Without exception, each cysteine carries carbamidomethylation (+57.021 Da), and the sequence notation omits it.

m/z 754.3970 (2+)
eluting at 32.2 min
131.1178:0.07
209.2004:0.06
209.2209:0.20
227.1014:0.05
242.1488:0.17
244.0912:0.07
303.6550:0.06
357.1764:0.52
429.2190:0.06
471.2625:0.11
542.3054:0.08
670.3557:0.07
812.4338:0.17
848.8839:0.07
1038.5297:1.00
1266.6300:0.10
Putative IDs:
#1 LQDLPEAAQAPGAAR, near certain
Formula: C64H106N20O22
Theoretical neutral mass: 1506.7791 Da
Precursor mass error: +0.3 ppm
Measured neutral mass: 1506.779 Da
Order not shown by the fragments: L1-Q2, P5-E6, P11-R15
Peak labels: 1038.5297 [y(11)] | 357.1764 [b(3)] | 812.4338 [y(9)] | 242.1488 [b(2)] | 471.2625 [y(5)] | 1266.6300 [y(13)] | 542.3054 [y(6)] | 670.3557 [y(7)] | 244.0912 [internal-QD] | 227.1014 [internal-PE]

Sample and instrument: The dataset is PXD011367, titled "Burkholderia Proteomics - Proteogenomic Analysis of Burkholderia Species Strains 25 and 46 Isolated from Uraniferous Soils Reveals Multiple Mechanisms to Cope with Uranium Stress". Origin (species): Burkholderia sp. H5.7(2011). Recorded for this sample: strain: SRS-46; genome: SAMN08567954; material: cells; treatment: untreated (no uranium); dose: 0 µM uranium; time: 1 day; medium: 4 M medium with 0.04% yeast extract. The peptides come from proteins digested with trypsin. Which instrument? Q Exactive.